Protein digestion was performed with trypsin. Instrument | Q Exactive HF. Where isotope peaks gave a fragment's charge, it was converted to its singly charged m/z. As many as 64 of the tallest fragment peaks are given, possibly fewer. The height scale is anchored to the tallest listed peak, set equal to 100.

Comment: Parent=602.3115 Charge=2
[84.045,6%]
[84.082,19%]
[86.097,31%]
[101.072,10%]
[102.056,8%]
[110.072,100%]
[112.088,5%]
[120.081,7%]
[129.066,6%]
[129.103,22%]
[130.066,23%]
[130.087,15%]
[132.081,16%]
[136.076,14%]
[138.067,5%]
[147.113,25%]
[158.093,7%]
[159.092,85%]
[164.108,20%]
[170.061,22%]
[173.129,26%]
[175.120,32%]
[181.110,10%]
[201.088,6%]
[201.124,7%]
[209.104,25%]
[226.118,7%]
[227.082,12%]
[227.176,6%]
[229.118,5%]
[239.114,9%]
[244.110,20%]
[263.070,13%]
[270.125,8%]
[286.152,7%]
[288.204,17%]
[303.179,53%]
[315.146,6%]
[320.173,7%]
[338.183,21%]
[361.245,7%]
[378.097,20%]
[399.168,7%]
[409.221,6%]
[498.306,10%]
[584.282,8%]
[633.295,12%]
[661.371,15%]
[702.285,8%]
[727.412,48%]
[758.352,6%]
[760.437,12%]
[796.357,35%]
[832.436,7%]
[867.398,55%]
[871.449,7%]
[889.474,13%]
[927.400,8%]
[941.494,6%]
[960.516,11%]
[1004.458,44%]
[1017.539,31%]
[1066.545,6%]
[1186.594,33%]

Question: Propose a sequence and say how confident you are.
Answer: WGAEVYHTLK
Posterior probability: 99%

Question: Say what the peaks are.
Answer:
110.072  H immonium
159.092  W immonium
86.097  L/I immonium
1017.539  y9
147.113  y1
129.103  y1-H2O
244.110  b2
84.082  K-NH3 immonium
130.087  y1-NH3
661.371  y5
136.076  Y immonium
889.474  y7
760.437  y6
960.516  y8
498.306  y4
102.056  E immonium
361.245  y3
315.146  b3
84.045  E-H2O immonium

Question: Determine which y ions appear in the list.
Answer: y1, y3, y4, y5, y6, y7, y8 and y9.

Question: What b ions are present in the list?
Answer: b2 and b3.